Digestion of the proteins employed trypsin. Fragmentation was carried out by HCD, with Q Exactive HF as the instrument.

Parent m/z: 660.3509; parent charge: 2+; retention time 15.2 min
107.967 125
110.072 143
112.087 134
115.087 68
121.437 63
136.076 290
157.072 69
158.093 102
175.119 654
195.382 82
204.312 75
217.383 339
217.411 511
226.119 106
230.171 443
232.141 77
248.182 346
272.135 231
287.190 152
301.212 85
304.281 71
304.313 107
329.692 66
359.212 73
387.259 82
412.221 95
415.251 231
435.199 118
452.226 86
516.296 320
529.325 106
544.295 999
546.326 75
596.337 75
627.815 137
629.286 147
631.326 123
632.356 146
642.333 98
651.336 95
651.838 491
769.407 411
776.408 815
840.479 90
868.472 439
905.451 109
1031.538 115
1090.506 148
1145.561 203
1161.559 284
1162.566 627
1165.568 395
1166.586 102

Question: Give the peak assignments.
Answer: 175.119 y1 +R | 452.226 y3 +YN | 776.408 y6 +PQV | 905.451 y7 +E | 287.190 b1 +[+229.1629]-G | 415.251 b2 +Q | 544.295 b3 +E | 769.407 b5 +PQ | 868.472 b6 +V | 1031.538 b7 +Y | 158.093 y1-NH3 | 272.135 y2-NH3 | 435.199 y3-NH3 | 387.259 a2 | 516.296 a3 | 840.479 a6 | 651.336 precursor-H2O 2+ | 651.838 precursor-NH3 2+ | 226.119 internal-PQ | 112.087 immonium R-NH3 | 136.076 immonium Y | 230.171 cleaved tag

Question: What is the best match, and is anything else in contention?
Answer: {"[+229.1629]-GQEPQVYNR": "99%"}

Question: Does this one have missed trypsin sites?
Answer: Count: 0.

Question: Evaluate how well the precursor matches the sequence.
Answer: Computed m/z 660.3489, giving +3.0 ppm error.

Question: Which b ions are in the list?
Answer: b1, b2, b3, b5, b6 and b7.